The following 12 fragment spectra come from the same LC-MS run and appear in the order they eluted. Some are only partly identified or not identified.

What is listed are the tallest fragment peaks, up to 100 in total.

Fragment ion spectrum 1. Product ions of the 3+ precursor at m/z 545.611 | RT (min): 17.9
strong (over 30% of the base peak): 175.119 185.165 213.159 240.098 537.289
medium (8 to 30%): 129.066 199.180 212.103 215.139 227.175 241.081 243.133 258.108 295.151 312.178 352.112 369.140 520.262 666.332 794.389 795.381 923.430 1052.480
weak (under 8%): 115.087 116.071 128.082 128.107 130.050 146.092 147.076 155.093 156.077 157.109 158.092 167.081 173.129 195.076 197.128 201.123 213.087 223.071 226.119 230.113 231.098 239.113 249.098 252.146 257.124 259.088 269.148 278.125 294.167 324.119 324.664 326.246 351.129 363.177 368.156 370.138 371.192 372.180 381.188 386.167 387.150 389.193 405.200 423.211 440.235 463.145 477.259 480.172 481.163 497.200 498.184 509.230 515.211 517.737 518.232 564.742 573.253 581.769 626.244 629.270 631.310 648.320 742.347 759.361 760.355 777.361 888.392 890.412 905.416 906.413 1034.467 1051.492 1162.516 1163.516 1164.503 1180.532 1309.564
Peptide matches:
#1 VLLEQ(deam)QEQEPQHR: tentative
#2 VLLEQQ(deam)EQEPQHR: tentative
Ion assignments for the first candidate:
185.165: a2
537.289: y4
175.119: y1
213.159: b2
215.139: internal LE-CO
312.178: y2
258.108: internal Q(deam)Q
243.133: internal LE
369.140: internal EQ(deam)Q-H2O
666.332: y5
199.180: internal LL-CO
794.389: y6
923.430: y7
520.262: y4-NH3
295.151: y2-NH3
227.175: internal LL
368.156: internal QEQ-H2O
777.361: y6-NH3
269.148: y4++
387.150: internal EQ(deam)Q
1180.532: y9
581.769: y9-H2O++
1034.467: y8-NH3
158.092: y1-NH3
440.235: y3
1051.492: y8
906.413: y7-NH3
386.167: internal QEQ
517.737: y8-NH3++
363.177: internal PQH
226.119: internal PQ
230.113: internal Q(deam)Q-CO
648.320: y5-H2O
1163.516: y9-NH3
905.416: y7-H2O
1309.564: y10
1162.516: y9-H2O
423.211: y3-NH3
294.167: y2-H2O
324.664: y5-H2O++
326.246: b3
515.211: internal Q(deam)QEQ
157.109: y1-H2O

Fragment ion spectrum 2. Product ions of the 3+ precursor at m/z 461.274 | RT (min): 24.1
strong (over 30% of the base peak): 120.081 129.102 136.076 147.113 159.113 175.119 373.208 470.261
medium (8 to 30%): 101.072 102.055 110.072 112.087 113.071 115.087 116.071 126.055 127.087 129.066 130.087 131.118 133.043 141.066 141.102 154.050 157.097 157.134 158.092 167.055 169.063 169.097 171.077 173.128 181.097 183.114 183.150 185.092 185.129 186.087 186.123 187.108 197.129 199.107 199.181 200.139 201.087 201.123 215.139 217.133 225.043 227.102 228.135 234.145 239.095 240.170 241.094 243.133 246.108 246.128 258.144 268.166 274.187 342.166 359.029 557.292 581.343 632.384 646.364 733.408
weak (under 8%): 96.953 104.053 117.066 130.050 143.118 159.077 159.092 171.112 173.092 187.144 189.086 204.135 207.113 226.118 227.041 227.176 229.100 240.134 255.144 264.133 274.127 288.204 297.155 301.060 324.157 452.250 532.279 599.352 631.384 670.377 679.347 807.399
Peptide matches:
#1 (cam)-VKGGLSIISPPEK: leaning
#2 VK(cam)GGLSIISPPEK: doubtful
Ion assignments for the first candidate:
129.102: a1
470.261: y4
147.113: y1
373.208: y3
157.097: b1
130.087: y1-NH3
102.055: immonium E
557.292: y5
268.166: b2-NH3
187.108: y3++
581.343: b6-H2O
258.144: y2-H2O
228.135: internal GGL
599.352: b6
452.250: y4-H2O
324.157: internal PPE
670.377: y6

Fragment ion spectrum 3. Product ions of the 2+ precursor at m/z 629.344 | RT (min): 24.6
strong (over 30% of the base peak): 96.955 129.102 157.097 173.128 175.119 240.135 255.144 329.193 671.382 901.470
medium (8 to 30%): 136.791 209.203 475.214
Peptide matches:
#1 GVTVTETQLPGR: fairly confident
Chemical formula: C53H92N16O19
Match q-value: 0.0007
Residues the ladder does not order: G1-V2, T3-V4, T5-E6, T7-L9, P10-G11
Ion assignments:
129.102: a2
240.135: b3-H2O
175.119: y1
329.193: y3
157.097: b2
901.470: y8
671.382: y6

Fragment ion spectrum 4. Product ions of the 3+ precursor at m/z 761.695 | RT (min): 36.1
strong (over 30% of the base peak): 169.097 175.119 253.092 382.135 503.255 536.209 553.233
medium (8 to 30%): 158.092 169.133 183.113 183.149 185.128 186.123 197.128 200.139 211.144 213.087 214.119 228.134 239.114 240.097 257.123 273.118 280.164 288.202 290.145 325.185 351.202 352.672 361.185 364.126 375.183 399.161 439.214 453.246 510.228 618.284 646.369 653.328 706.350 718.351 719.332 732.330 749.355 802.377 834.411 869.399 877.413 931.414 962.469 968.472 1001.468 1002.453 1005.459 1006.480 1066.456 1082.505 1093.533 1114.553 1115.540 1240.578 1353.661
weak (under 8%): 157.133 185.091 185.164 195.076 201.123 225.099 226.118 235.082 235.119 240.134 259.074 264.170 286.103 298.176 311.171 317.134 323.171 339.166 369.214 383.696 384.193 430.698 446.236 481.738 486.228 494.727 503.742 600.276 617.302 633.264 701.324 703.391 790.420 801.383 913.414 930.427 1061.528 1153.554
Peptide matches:
#1 DHDK(carb)PIQQVIAEM(ox)TDGGVDR: leaning
Ion assignments:
175.119: y1
503.255: y5
253.092: b2
1002.453: y10-CH4SO
618.284: y6
749.355: b6
719.332: y7
158.092: y1-NH3
273.118: y2-NH3
877.413: b7
931.414: y9-CH4SO
290.145: y2
214.119: internal GGV
1005.459: b8
1066.456: y10
732.330: b6-NH3
439.214: b7++
375.183: b6++
446.236: y4
600.276: y6-H2O
225.099: a2
494.727: b8-NH3++
486.228: y5-NH3
701.324: y7-H2O
235.082: b2-H2O
430.698: b7-NH3++

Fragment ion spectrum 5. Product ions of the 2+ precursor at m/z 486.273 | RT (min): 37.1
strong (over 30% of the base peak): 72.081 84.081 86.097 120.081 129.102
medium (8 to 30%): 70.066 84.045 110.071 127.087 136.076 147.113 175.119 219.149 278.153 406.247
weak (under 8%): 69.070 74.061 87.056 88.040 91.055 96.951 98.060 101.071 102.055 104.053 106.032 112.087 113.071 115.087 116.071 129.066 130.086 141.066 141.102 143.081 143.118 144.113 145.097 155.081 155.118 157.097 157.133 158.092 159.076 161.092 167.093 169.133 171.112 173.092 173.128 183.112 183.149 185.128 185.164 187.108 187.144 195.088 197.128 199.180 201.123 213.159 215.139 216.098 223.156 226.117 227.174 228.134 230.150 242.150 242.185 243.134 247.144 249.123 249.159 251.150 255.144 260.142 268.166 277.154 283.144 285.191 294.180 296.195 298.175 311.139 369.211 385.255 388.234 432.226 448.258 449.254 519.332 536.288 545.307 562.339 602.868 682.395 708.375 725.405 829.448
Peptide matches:
#1 VFYLK(carb)MK: leaning
Ion assignments:
120.081: immonium F
72.081: immonium V
86.097: immonium L/I
129.102: y1-H2O
84.081: immonium K-NH3
219.149: a2
136.076: immonium Y
278.153: y2
147.113: y1
130.086: y1-NH3
249.159: internal YL-CO
311.139: internal FY
247.144: b2
283.144: internal FY-CO
448.258: internal YLK(carb)
432.226: y3-NH3
449.254: y3
277.154: internal YL
708.375: y5-NH3
562.339: y4
260.142: y2-H2O
545.307: y4-NH3
104.053: immonium M
285.191: internal LK(carb)
725.405: y5

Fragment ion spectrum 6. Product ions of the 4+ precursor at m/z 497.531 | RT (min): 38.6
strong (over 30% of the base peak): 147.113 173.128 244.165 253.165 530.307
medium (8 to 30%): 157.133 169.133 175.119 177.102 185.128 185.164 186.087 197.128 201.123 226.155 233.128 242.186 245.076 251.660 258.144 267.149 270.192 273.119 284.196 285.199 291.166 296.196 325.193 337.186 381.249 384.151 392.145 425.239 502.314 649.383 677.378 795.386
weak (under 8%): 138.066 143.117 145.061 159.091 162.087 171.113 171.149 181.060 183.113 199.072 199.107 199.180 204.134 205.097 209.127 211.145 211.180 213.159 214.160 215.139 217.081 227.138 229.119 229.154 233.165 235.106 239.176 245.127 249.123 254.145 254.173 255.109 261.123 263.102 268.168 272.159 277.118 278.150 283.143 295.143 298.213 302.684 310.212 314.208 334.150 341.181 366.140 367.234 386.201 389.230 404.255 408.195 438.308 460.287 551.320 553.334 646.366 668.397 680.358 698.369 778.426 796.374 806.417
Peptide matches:
#1 LRPYFESGQLKPVLDPK: fairly confident
Chemical formula: C93H147N23O25
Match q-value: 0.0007
Residues the ladder does not order: L1-R2, P3-Y4, S7-K11, P12-D15
Ion assignments:
244.165: y2
253.165: b2-NH3
530.307: b4
147.113: y1
502.314: a4
273.119: internal SGQ
226.155: y2-H2O
425.239: internal PVLD
270.192: b2
649.383: a5
677.378: b5
175.119: b3-H2O++
553.334: y5-H2O
668.397: y6
310.212: internal PVL
386.201: internal SGQL
806.417: b6
778.426: a6
341.181: y3-H2O
255.109: internal SGQ-H2O
227.138: y2-NH3
438.308: internal LKPV

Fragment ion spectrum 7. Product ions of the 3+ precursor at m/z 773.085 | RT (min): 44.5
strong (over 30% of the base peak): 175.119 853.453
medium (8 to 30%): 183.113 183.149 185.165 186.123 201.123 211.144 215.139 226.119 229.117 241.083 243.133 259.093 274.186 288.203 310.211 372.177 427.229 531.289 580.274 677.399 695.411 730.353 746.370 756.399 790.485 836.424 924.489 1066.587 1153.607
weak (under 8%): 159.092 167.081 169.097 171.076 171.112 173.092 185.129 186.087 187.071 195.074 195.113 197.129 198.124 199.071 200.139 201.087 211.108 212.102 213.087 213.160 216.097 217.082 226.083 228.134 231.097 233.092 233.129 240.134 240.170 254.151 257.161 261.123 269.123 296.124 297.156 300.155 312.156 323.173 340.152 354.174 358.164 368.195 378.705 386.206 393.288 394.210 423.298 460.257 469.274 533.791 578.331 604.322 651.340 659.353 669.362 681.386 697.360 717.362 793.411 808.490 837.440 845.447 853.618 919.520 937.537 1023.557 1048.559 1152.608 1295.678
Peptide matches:
#1 EAGKPLVIEEVEVAPPQAGEVR: confident
Chemical formula: C102H169N27O34
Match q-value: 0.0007
Residues the ladder does not order: E1-A2, G3-K4, P5-V7, G19-E20
Ion assignments:
853.453: y8
175.119: y1
756.399: y7
924.489: y9
274.186: y2
229.117: internal EV
427.229: y8++
1066.587: b10
201.123: internal EV-CO
211.144: internal PL
226.119: internal PQ
186.123: internal GK
836.424: y8-NH3
677.399: b7-H2O
259.093: internal EE
243.133: internal IE
310.211: internal PLV
183.149: internal PL-CO
241.083: internal EE-H2O
215.139: internal IE-CO
531.289: y5
790.485: b8-H2O
695.411: b7
746.370: y14-H2O++
372.177: internal IEE
580.274: internal PPQAGE
1153.607: y11 isotope
185.165: internal LV-CO
378.705: y7++
1023.557: y10
681.386: internal PLVIEE
659.353: y6
808.490: b8
213.160: internal LV
323.173: internal PPQ
201.087: b2
937.537: b9
1152.608: y11
257.161: y2-NH3
340.152: internal EEV-H2O
533.791: b10++
368.195: b4-H2O
919.520: b9-H2O
358.164: internal EEV
300.155: internal EVA
460.257: y4
169.097: internal AP
1048.559: b10-H2O
469.274: b9++
423.298: internal PLVI
231.097: internal EE-CO
211.108: internal EV-H2O
173.092: a2
233.129: b5-H2O++
578.331: b6-H2O
195.113: internal PP
171.112: internal VA
198.124: internal PQ-CO
386.206: b4
187.071: internal GE
394.210: internal APPQ
297.156: internal PQA

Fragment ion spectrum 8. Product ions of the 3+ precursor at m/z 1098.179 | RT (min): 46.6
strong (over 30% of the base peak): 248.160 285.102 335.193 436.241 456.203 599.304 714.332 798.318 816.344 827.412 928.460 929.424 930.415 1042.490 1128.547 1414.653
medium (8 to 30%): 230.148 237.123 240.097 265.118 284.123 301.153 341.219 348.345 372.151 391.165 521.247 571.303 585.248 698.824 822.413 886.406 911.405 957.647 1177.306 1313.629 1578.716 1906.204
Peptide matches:
#1 HM(ox)K(carb)EGSSIINSTSVNAYTGQAETLDYTSTK: fairly confident
Chemical formula: C137H218N38O54S
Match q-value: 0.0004
Residues the ladder does not order: H1-M2, G5-S7, N10-Y17, G19-Q20, A21-E22, T29-K30
Ion assignments:
599.304: y5
714.332: y6
929.424: b8
436.241: y4
335.193: y3
1414.653: y13
248.160: y2
827.412: y7
1042.490: b9
1128.547: y10
928.460: y8
285.102: b2
798.318: b7-H2O
456.203: b3
816.344: b7
1313.629: y12
284.123: b4-H2O++
341.219: internal IIN
911.405: b8-H2O
265.118: internal YT
237.123: internal YT-CO
301.153: internal K(carb)E
585.248: b4
521.247: b4-CH4SO
698.824: y13-H2O++
230.148: y2-H2O

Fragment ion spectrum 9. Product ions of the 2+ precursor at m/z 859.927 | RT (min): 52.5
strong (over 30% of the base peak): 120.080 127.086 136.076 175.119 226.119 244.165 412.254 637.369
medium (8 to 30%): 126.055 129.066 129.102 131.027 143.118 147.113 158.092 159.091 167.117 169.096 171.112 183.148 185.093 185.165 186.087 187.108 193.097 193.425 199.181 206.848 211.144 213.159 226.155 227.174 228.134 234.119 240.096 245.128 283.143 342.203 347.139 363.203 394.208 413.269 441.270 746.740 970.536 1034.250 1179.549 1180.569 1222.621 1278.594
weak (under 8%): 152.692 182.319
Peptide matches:
#1 IGGYSGDVWFPQPAPK: leaning
Ion assignments:
136.076: immonium Y
412.254: y4
244.165: y2
637.369: y6
120.080: immonium F
129.102: y1-H2O
228.134: b3
394.208: internal PQPA
171.112: b2
159.091: immonium W
226.155: y2-H2O
147.113: y1
1179.549: b11
143.118: a2

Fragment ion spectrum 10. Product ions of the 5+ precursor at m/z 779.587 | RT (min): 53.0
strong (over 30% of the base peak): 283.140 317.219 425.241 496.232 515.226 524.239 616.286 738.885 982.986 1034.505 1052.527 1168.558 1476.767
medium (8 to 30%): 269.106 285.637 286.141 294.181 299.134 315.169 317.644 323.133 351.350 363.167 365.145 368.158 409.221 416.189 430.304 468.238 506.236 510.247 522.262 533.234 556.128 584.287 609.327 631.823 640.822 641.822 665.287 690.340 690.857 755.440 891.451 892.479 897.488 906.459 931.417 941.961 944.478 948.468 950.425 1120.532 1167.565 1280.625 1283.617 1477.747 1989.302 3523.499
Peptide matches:
#1 DAANFTSQVIIM(ox)NHPGQIGNGYAPVLDC(cam)HTSHIAVK with an M+2 precursor: tentative
#2 DAANFTSQVIIM(ox)NHPGQIGN(deam)GYAPVLDC(cam)HTSHIAVK with an M+1 precursor: doubtful
Ion assignments for the first candidate:
738.885: y13++
317.219: y3
1034.505: y9-H2O
425.241: internal PVLD
1052.527: y9
283.140: internal PGQ
1476.767: y13
1280.625: y11
1167.565: y10
755.440: y7
640.822: y11++
315.169: internal SQV
430.304: y4
363.167: internal NFT
631.823: y11-H2O++
584.287: y10++
409.221: internal SHIA

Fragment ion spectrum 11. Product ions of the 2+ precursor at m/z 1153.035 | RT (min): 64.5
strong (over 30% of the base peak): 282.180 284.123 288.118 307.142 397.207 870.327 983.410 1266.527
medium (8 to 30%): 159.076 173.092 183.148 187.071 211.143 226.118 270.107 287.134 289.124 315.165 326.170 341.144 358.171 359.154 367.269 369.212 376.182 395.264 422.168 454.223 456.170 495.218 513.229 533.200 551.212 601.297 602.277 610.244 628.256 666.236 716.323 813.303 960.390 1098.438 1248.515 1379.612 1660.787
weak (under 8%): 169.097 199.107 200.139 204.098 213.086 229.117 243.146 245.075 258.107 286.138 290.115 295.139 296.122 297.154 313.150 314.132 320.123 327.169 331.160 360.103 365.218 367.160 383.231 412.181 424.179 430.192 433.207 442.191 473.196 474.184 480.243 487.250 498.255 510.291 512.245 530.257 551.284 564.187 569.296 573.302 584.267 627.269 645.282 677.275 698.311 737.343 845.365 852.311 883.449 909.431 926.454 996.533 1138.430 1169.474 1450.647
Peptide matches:
#1 TADAK(carb)DPLAIPADLGFDEDC(cam)K: fairly confident
Chemical formula: C98H153N25O37S
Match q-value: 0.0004
Residues the ladder does not order: T1-A2, P7-L8, C20-K21
Ion assignments:
1266.527: y11
288.118: b3
307.142: y2
282.180: internal PLA
284.123: internal PAD
397.207: internal DPLA
870.327: y7
983.410: y8
359.154: b4
341.144: b4-H2O
211.143: internal PL
173.092: b2
666.236: y5
270.107: b3-H2O
183.148: internal PL-CO
551.212: y4
358.171: internal DAK(carb)
422.168: y3
187.071: internal AD
326.170: internal DPL
1098.438: y9
1379.612: y12
813.303: y6
287.134: internal K(carb)D
1248.515: y11-H2O
395.264: internal PLAI
1660.787: y15
513.229: b5-NH3
628.256: b6-NH3
533.200: y4-H2O
601.297: internal PADLGF
159.076: internal AD-CO
645.282: b6
331.160: a4
1450.647: y13
1169.474: y10
473.196: internal DAK(carb)D
243.146: internal AK(carb)
909.431: b9-NH3
360.103: internal DED
169.097: internal PA
433.207: internal DLGF
245.075: internal DE
258.107: internal ADA
213.086: internal DP
320.123: internal GFD
286.138: internal DLG
290.115: y2-NH3
926.454: b9
530.257: b5
512.245: b5-H2O
627.269: b6-H2O
229.117: internal DL
852.311: y7-H2O

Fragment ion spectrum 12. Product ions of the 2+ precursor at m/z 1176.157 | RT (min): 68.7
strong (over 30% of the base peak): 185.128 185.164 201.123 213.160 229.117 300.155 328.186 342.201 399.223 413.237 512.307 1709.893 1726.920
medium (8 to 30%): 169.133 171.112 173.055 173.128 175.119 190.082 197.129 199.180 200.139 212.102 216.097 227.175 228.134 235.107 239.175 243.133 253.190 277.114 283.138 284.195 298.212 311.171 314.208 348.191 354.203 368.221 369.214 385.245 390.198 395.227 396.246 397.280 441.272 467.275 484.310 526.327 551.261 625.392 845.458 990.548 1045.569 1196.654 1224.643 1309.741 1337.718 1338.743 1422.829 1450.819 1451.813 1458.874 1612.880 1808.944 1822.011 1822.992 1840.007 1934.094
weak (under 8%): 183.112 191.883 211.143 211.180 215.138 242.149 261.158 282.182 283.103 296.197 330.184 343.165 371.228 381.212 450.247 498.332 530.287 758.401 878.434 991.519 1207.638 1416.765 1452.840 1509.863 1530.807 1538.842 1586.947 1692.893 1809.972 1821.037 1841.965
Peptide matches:
#1 VLDLAIPVNRPGQLQSFLLSGN: tentative
#2 VLDLAIPVNRPGQIQSFLLSGN: tentative
Ion assignments for the first candidate:
1726.920: y16
300.155: internal DLA
328.186: b3
413.237: internal LDLA
1709.893: y16-NH3
512.307: b5
342.201: internal LDL
185.164: a2
213.160: b2
467.275: internal PVNR
277.114: y3
484.310: a5
441.272: b4
298.212: internal LAI
190.082: y2
173.055: y2-NH3
348.191: internal SFL
283.138: internal PGQ
1840.007: y17
311.171: internal PVN
1822.992: y17-NH3
1822.011: y17-H2O
314.208: internal LLS
625.392: b6
390.198: y4
282.182: internal AIP
330.184: internal SFL-H2O
296.197: internal LLS-H2O
371.228: internal LLSG
1416.765: y13
1530.807: y14

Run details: Enzyme: trypsin. How were the ions fragmented? By HCD.